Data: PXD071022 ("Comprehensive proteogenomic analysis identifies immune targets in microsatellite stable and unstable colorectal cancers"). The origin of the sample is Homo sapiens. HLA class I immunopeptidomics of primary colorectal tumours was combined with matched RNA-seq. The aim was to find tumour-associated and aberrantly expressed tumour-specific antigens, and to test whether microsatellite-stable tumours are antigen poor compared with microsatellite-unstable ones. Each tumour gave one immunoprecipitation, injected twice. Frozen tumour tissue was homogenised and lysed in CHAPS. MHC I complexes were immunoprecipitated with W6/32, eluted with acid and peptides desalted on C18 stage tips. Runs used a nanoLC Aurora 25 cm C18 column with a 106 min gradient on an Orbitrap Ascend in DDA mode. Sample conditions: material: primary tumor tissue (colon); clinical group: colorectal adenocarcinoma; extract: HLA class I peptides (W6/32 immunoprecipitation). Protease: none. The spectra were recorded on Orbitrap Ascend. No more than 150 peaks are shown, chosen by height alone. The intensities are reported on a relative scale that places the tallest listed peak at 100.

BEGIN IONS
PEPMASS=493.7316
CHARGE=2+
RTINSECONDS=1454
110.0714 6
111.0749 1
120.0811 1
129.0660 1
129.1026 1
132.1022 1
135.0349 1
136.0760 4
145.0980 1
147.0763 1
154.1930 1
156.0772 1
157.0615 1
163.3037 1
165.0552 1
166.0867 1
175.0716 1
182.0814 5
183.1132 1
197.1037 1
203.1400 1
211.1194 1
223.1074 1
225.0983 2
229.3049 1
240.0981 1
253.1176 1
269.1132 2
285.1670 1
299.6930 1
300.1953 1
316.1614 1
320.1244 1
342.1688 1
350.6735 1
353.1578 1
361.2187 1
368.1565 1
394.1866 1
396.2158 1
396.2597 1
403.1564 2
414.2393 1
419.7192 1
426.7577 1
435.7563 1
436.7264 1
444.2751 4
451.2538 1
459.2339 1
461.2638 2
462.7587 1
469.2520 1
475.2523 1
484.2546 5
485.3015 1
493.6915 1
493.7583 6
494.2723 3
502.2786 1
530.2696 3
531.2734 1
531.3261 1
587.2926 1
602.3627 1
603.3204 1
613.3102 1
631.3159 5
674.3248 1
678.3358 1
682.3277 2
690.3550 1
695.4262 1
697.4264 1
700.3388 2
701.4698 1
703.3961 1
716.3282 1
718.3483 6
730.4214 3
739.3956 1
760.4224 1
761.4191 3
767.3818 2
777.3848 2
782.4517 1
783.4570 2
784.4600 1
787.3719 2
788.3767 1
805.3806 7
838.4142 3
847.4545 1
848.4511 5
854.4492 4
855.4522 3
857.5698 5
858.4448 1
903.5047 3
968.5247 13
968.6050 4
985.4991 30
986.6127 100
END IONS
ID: AQSSRSTSY, 90%; alternatively KGSRSDSSY, 10%
Elemental formula: C39H63N13O17; Monoisotopic mass: 985.4465 Da; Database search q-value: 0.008; Protein match: Regulator of DNA class I crossover intermediates 1 (REDIC1, Q86WS4); Protein's organism: Homo sapiens; Order not fixed by the main ion series: A1-Q2, S3-R5, S6-T7
Explained peaks under the best match: [(182.08, "y1"), (269.11, "y2"), (394.19, "y7(2+)"), (530.27, "b5"), (718.35, "b7"), (805.38, "b8"), (690.36, "a7"), (777.38, "a8"), (136.08, "immonium Y"), (531.27, "b5 isotope")]